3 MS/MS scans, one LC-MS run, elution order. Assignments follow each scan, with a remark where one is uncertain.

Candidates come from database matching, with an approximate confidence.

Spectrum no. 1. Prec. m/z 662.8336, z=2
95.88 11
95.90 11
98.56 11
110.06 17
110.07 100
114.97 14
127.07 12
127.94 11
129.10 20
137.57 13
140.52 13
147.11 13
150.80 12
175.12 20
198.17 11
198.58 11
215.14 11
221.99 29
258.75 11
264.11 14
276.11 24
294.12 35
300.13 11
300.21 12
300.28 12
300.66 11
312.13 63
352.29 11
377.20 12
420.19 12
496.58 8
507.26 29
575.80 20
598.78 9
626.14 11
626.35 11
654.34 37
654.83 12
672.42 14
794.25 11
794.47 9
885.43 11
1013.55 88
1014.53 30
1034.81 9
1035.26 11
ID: SSHPEDLRAANK
P(correct): 0.75
Annotated peaks:
95.88 11 ?
95.90 11 ?
98.56 11 ?
110.06 17 ?
110.07 100 H immonium
114.97 14 ?
127.07 12 ?
127.94 11 ?
129.10 20 y1-18
137.57 13 ?
140.52 13 ?
147.11 13 y1
150.80 12 ?
175.12 20 ?
198.17 11 ?
198.58 11 ?
215.14 11 ?
221.99 29 ?
258.75 11 ?
264.11 14 ?
276.11 24 ?
294.12 35 b3-18
300.13 11 ?
300.21 12 ?
300.28 12 ?
300.66 11 ?
312.13 63 b3
352.29 11 ?
377.20 12 ?
420.19 12 ?
496.58 8 ?
507.26 29 y9^2+
575.80 20 y10^2+
598.78 9 ?
626.14 11 ?
626.35 11 ?
654.34 37 ?
654.83 12 ?
672.42 14 y6
794.25 11 ?
794.47 9 ?
885.43 11 ?
1013.55 88 y9
1014.53 30 ?
1034.81 9 ?
1035.26 11 ?

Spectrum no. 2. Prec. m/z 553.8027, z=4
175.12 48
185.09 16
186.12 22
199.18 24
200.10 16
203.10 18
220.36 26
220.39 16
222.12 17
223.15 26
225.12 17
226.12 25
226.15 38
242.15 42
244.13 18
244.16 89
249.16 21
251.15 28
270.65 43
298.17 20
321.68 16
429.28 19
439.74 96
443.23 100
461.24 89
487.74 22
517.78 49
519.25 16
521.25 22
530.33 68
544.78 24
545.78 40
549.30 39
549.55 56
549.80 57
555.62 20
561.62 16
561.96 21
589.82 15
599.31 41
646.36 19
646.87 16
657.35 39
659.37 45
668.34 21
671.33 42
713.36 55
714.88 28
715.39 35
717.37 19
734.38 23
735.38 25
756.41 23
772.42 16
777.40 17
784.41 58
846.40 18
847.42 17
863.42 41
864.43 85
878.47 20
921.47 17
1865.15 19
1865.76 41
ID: RTGQPMIHIYLDKETGKPK
P(correct): 0.99
Bonds covered: 12 of 18
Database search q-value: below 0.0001
Annotated peaks:
175.12 48 ?
185.09 16 ?
186.12 22 internal GK
199.18 24 ?
200.10 16 ?
203.10 18 ?
220.36 26 ?
220.39 16 ?
222.12 17 b4^2+
223.15 26 internal IH-28
225.12 17 ?
226.12 25 internal QP
226.15 38 y2-18
242.15 42 ?
244.13 18 internal DK
244.16 89 y2
249.16 21 ?
251.15 28 internal IH
270.65 43 b5^2+
298.17 20 ?
321.68 16 y6-17^2+
429.28 19 y4
439.74 96 ?
443.23 100 b4
461.24 89 b8^2+
487.74 22 ?
517.78 49 b9^2+
519.25 16 ?
521.25 22 ?
530.33 68 y5
544.78 24 ?
545.78 40 ?
549.30 39 parent-18^4+
549.55 56 parent-17^4+
549.80 57 parent-17^4+ iso1
555.62 20 ?
561.62 16 b14^3+
561.96 21 b14^3+ iso1
589.82 15 y10^2+
599.31 41 b10^2+
646.36 19 y11^2+
646.87 16 ?
657.35 39 ?
659.37 45 y6
668.34 21 ?
671.33 42 b6
713.36 55 b12^2+
714.88 28 y12^2+
715.39 35 y12^2+ iso1
717.37 19 ?
734.38 23 ?
735.38 25 ?
756.41 23 ?
772.42 16 ?
777.40 17 b13^2+
784.41 58 b7
846.40 18 ?
847.42 17 ?
863.42 41 ?
864.43 85 ?
878.47 20 ?
921.47 17 b8
1865.15 19 ?
1865.76 41 ?

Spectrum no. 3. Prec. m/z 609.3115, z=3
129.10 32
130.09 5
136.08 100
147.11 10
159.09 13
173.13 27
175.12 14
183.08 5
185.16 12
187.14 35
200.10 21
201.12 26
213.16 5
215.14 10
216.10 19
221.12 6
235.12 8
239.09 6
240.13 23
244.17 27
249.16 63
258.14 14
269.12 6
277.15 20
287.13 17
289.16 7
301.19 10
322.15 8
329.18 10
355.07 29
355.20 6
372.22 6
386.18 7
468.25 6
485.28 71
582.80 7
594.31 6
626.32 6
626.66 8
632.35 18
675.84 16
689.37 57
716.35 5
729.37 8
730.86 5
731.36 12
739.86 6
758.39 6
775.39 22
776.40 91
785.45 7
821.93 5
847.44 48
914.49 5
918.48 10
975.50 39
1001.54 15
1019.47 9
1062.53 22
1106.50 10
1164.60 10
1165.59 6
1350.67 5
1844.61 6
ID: YLAQWYSETNGRIPK
P(correct): 0.99
Bonds covered: 8 of 14
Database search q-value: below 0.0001
Annotated peaks:
129.10 32 y1-18
130.09 5 y1-17
136.08 100 Y immonium
147.11 10 y1
159.09 13 W immonium
173.13 27 ?
175.12 14 ?
183.08 5 ?
185.16 12 ?
187.14 35 ?
200.10 21 ?
201.12 26 ?
213.16 5 ?
215.14 10 ?
216.10 19 ?
221.12 6 ?
235.12 8 ?
239.09 6 ?
240.13 23 ?
244.17 27 y2
249.16 63 a2
258.14 14 ?
269.12 6 ?
277.15 20 b2
287.13 17 ?
289.16 7 ?
301.19 10 ?
322.15 8 ?
329.18 10 ?
355.07 29 ?
355.20 6 ?
372.22 6 ?
386.18 7 internal AQW
468.25 6 ?
485.28 71 ?
582.80 7 y10^2+
594.31 6 ?
626.32 6 ?
626.66 8 ?
632.35 18 ?
675.84 16 y11^2+
689.37 57 ?
716.35 5 ?
729.37 8 ?
730.86 5 y12-18^2+
731.36 12 y12-17^2+
739.86 6 y12^2+
758.39 6 ?
775.39 22 y13^2+
776.40 91 ?
785.45 7 ?
821.93 5 ?
847.44 48 ?
914.49 5 y8
918.48 10 ?
975.50 39 ?
1001.54 15 y9
1019.47 9 ?
1062.53 22 ?
1106.50 10 ?
1164.60 10 y10
1165.59 6 ?
1350.67 5 y11
1844.61 6 ?

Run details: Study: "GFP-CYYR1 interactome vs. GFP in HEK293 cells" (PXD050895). The sample comes from Homo sapiens. Recorded for this sample: strain: HEK293; material: cell lysate; extract: GFP-Trap affinity pull-down. Proteins were subjected to digestion with trypsin. How were the spectra acquired? On Q Exactive HF-X, using HCD.